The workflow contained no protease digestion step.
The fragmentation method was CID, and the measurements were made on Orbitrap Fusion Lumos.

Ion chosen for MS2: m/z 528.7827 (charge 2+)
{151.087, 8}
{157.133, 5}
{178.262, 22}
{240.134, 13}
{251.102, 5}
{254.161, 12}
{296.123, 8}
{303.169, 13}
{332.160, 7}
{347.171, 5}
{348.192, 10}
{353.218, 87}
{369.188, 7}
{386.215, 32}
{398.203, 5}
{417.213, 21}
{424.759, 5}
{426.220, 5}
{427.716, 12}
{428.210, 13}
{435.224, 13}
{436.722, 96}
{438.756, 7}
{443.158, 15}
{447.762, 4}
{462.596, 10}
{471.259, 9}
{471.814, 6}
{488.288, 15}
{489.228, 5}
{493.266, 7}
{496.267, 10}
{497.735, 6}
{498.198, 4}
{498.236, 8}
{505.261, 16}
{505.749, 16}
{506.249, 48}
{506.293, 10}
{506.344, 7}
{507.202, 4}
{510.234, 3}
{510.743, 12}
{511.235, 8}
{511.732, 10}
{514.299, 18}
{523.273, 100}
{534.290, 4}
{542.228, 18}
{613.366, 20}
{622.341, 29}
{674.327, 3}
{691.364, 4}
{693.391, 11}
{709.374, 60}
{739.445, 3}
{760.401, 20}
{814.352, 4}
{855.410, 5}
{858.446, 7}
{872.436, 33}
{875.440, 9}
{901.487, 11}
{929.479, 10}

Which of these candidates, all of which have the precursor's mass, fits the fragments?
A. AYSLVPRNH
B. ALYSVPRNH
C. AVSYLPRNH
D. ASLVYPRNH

The answer is B. Matched fragment ions of the b and y series: 7 for A, 11 for B, 5 for C and 5 for D.

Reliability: 99%
Ions assigned: 157.133 = a2 | 251.102 = internal YS | 254.161 = internal PR | 348.192 = b3 | 417.213 = b4-H2O | 426.220 = y3 | 427.716 = y7-H2O++ | 428.210 = y7-NH3++ | 435.224 = b4 | 436.722 = y7++ | 493.266 = y8++ | 505.261 = y4-H2O | 506.249 = y4-NH3 | 506.293 = a5 | 523.273 = y4 | 534.290 = b5 | 622.341 = y5 | 691.364 = y6-H2O | 709.374 = y6 | 855.410 = y7-NH3 | 872.436 = y7 | 901.487 = b8